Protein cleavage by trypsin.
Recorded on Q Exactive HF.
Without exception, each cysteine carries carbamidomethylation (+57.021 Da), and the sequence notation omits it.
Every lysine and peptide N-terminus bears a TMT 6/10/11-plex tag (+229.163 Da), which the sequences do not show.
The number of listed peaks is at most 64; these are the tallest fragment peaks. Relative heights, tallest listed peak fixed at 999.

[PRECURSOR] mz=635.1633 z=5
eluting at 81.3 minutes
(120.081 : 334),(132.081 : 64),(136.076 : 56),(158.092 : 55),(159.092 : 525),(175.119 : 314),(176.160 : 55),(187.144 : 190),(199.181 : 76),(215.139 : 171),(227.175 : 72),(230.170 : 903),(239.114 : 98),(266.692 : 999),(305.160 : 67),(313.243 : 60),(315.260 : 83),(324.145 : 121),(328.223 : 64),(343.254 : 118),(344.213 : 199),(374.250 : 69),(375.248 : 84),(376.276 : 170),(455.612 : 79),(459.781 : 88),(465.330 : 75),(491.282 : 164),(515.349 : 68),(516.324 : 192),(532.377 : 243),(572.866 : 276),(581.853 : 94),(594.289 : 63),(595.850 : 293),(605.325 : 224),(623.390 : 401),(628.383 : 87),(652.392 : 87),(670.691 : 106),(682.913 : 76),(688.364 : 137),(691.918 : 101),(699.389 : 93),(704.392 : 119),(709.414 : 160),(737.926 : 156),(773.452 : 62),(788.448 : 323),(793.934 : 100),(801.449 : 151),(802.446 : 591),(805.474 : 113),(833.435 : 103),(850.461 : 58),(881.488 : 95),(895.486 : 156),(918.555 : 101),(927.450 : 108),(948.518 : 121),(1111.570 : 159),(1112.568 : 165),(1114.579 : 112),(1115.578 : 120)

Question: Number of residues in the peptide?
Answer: 21 residues in total.

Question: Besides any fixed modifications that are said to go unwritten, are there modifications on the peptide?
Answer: No, none.

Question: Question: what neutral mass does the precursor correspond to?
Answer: It comes to 3170.780 Da, via (m/z − 1.00728) × 5.

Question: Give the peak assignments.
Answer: 175.12 = y1 | 532.38 = y2 | 266.69 = y2++ | 805.47 = y5 | 918.56 = y6 | 459.78 = y6++ | 516.32 = y7++ | 572.87 = y8++ | 623.39 = y9++ | 691.92 = y10++ | 344.21 = b1 | 491.28 = b2 | 605.33 = b3 | 704.39 = b4 | 833.44 = b5 | 595.85 = b6++ | 652.39 = b7++ | 709.41 = b8++ | 737.93 = b9++ | 802.45 = b10++ | 895.49 = b11++ | 158.09 = y1-NH3 | 515.35 = y2-NH3 | 788.45 = y5-NH3 | 682.91 = y10-H2O++ | 793.93 = b10-NH3++ | 187.14 = TI-CO internal | 199.18 = II-CO internal | 215.14 = TI internal | 227.18 = II internal | 239.11 = HT internal | 324.15 = WH internal | 328.22 = TII internal | 120.08 = immonium F | 159.09 = immonium W | 230.17 = whole tag

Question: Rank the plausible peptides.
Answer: NFNVEKINGEWHTIILASDKR, probability 99%